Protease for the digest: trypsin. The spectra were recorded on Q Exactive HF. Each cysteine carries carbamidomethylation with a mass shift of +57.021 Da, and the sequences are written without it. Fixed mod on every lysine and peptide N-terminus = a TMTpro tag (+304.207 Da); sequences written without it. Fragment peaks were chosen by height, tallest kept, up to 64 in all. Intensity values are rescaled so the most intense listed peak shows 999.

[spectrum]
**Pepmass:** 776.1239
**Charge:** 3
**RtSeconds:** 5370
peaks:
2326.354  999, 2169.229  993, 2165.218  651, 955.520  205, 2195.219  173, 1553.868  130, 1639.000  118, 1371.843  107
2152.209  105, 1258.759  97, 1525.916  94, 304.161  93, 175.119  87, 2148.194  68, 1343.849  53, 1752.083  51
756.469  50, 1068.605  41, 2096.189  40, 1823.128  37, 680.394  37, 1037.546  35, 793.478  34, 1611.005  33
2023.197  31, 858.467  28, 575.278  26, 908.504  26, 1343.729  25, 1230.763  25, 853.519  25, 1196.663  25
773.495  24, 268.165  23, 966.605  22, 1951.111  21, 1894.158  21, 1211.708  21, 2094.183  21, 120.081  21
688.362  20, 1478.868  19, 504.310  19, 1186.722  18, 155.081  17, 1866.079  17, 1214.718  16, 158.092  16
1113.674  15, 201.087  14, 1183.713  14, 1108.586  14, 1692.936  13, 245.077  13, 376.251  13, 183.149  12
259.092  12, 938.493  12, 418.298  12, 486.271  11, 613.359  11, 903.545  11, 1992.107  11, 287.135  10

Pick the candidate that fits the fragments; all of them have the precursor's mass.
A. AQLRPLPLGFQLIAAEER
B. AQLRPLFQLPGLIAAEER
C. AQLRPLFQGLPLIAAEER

AQLRPLFQLPGLIAAEER, labeled B. The number of matched b and y ions is 17 for A, 22 for B and 20 for C.

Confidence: very high, 99%
Explained peaks: 120.081 imm F | 158.092 y1-NH3 | 175.119 y1 | 268.165 int. LPG | 287.135 y2-NH3 | 304.161 y2 | 376.251 b1 | 486.271 int. PLFQ | 504.310 b2 | 575.278 y5 | 688.362 y6 | 756.469 b4-NH3 | 773.495 b4 | 853.519 b5-NH3 | 858.467 y8 | 903.545 b14-NH3(2+) | 938.493 y9-NH3 | 955.520 y9 | 966.605 b6-NH3 | 1068.605 y10 | 1113.674 b7-NH3 | 1196.663 y11 | 1230.763 a8 | 1258.759 b8 | 1343.729 y12 | 1343.849 a9 | 1371.843 b9 | 1525.916 b11 | 1553.868 y14 | 1611.005 a12 | 1639.000 b12 | 1692.936 y15-NH3 | 1752.083 b13 | 1823.128 b14 | 1894.158 b15 | 1951.111 y17 | 2023.197 b16 | 2326.354 precursor